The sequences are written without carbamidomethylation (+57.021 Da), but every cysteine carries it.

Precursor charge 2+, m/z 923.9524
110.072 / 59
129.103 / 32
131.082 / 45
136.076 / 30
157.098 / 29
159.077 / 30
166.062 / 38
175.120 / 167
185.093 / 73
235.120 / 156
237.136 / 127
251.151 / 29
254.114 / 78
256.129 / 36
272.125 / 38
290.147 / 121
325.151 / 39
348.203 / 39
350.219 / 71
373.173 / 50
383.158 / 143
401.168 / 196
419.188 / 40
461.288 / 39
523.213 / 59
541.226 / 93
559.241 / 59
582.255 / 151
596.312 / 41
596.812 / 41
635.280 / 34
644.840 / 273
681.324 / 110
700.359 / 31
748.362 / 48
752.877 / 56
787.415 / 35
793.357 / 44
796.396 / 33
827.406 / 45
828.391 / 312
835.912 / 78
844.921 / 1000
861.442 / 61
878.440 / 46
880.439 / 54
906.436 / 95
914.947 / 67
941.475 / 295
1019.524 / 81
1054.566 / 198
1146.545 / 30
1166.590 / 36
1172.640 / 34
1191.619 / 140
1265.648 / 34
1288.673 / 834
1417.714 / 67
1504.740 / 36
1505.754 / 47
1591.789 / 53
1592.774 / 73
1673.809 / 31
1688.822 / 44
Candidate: SAPSSEPHLIFVYEDR - 99%
Explained intensity: 87%; Backbone bonds with an ion: 15 of 15; Protein: Paired amphipathic helix protein Sin3b (SIN3B, O75182); Residues: 644-659; Observed mass: 1845.890 Da; Stretches of unproven order: none
Fragment annotation: 110.072 imm H; 131.082 a2+; 136.076 imm Y; 157.098 internal PS-CO; 159.077 b2+; 175.120 y1+; 185.093 internal PS; 235.120 internal PH; 251.151 internal HL; 254.114 internal PSS-H2O; 256.129 b3+; 272.125 internal PSS; 290.147 y2+; 325.151 b4-H2O+; 348.203 internal PHL; 401.168 internal PSSE; 419.188 y3+; 461.288 internal PHLI; 541.226 b6-H2O+; 559.241 b6+; 582.255 y4+; 596.312 y9++; 596.812 y9++ isotope; 635.280 internal PSSEPH; 644.840 y10++; 681.324 y5+; 700.359 y11-H2O++; 752.877 y12++; 793.357 b8+; 796.396 y13++; 828.391 y6+; 835.912 y14-H2O++; 844.921 y14++; 878.440 a9+; 880.439 y15++; 906.436 b9+; 914.947 p-H2O++; 941.475 y7+; 1019.524 b10+; 1054.566 y8+; 1166.590 b11+; 1191.619 y9+; 1265.648 b12+; 1288.673 y10+; 1417.714 y11+; 1504.740 y12+; 1505.754 y12+ isotope; 1591.789 y13+; 1688.822 y14+

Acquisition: The sample originates from Homo sapiens. The proteins were cleaved with trypsin. Which fragmentation method? HCD.